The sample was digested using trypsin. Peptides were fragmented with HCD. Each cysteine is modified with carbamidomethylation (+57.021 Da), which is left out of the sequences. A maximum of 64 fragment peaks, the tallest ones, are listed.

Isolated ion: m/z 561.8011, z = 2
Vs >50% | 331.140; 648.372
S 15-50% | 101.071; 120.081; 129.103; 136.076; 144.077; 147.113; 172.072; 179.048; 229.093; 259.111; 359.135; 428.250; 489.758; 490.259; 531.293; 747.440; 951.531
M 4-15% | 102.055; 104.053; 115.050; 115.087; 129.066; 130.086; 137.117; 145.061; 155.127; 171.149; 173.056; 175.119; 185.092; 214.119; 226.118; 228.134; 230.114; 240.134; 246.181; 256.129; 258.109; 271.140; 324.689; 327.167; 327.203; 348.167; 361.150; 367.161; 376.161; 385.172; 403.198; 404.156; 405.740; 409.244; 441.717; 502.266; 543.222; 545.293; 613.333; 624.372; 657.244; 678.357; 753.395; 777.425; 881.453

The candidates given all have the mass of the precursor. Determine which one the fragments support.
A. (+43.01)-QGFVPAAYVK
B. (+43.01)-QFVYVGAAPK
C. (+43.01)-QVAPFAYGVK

Option A. Looking at matched b and y ions, we get 10 for A, 3 for B and 5 for C.

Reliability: near certain
Labelled peaks:
imm(Q) 101.071
imm(F) 120.081
y1-H2O 129.103
y1-NH3 130.086
imm(Y) 136.076
a1 144.077
y1 147.113
b1 172.072
b2 229.093
PAA internal 240.134
y2 246.181
y6²⁺ 324.689
a3 348.167
b3-NH3 359.135
b3 376.161
PAAY internal 403.198
y3 409.244
PAAYV internal 502.266
y6 648.372
y7 747.440
y9 951.531